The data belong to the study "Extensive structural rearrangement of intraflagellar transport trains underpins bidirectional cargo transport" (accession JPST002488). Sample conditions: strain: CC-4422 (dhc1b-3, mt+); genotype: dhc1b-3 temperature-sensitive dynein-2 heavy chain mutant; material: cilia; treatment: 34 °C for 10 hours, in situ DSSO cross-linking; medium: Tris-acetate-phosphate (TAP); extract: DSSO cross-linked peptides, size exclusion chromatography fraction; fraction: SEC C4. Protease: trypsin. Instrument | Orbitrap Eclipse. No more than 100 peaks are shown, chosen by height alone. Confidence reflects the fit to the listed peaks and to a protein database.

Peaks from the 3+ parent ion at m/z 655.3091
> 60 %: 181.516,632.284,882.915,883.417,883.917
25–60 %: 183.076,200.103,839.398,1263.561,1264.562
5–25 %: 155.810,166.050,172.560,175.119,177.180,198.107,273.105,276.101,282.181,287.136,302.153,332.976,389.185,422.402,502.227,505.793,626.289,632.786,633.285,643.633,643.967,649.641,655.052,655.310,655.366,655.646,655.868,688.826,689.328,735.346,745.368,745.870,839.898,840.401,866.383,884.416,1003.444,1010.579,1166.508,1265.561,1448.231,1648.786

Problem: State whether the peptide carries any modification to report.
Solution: No modification to report.

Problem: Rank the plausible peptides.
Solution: AQSGMLLPYHMSMLNDR [99%]

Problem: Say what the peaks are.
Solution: 883.417 [y15^2 13C], 882.915 [y15^2], 883.917 [y15^2 13C2], 632.284 [y10^2], 1263.561 [y10], 1264.562 [y10 13C], 200.103 [b2], 183.076 [b2-NH3], 839.398 [y14^2], 688.826 [y11^2], 689.328 [y11^2 13C], 632.786 [y10^2 13C], 1003.444 [y8], 502.227 [y8^2], 633.285 [y10^2 13C2], 1265.561 [y10 13C2], 745.368 [y12^2], 840.401 [y14^2 13C2], 276.101 [internal SGM], 839.898 [y14^2 13C], 655.646 [prec^3 13C], 649.641 [prec-NH3^3], 735.346 [y6], 655.310 [prec^3], 866.383 [y7], 745.870 [y12^2 13C], 884.416 [y15^2 13C3], 175.119 [y1], 1166.508 [y9], 389.185 [internal SGML], 302.153 [internal GML], 287.136 [b3]

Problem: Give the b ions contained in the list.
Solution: b2 and b3.

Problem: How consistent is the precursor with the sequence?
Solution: Calc. m/z 655.3111, error -3.0 ppm.